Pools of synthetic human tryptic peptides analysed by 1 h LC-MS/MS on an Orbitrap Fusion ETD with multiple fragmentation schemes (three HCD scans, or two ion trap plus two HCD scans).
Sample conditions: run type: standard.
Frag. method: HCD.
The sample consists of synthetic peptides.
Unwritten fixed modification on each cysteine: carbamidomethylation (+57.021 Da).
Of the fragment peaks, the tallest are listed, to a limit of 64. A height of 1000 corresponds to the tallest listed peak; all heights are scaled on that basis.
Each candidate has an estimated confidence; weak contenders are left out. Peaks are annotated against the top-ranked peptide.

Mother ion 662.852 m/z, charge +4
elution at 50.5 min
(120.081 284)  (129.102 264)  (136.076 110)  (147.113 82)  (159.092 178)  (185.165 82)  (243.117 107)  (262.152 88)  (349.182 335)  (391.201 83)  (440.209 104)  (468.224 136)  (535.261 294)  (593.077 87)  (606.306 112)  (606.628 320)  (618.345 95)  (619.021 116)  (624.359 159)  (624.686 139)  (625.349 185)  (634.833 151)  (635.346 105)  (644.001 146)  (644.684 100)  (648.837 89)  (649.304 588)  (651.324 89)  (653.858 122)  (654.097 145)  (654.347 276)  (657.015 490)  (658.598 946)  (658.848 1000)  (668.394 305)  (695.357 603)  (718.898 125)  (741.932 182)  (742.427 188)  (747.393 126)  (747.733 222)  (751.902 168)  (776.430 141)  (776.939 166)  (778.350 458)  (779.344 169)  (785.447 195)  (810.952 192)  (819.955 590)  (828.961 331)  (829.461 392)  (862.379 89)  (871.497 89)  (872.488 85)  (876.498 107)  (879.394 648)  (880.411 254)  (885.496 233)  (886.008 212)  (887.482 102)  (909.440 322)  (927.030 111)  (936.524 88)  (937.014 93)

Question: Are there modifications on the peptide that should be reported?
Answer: No modification to report.

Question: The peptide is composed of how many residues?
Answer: 23 amino acid residues.

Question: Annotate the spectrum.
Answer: y2 +SR (262.152), y3 +S (349.182), y4 +W (535.261), y5 +N (649.304), y6 +E (778.350), y7 +T (879.394), y7++ (440.209), b3 +FDK (391.201), b12++ (668.394), b13++ +F (741.932), b14++ +S (785.447), b15++ +S (828.961), b16++ +L (885.496), b17+++ +T (624.359), y7-NH3 (862.379), b14-H2O++ (776.430), b14-NH3++ (776.939), b15-H2O++ (819.955), b16-H2O++ (876.498), b17-H2O++ (927.030), prec-NH3++++ (658.598), imm. F (120.081), imm. W (159.092), prec-NH3++++ isotope (658.848), b15++ isotope (829.461)

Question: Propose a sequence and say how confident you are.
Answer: FDKPPLRLPLTGFSSLTENWSSR
Confidence: very high, 99%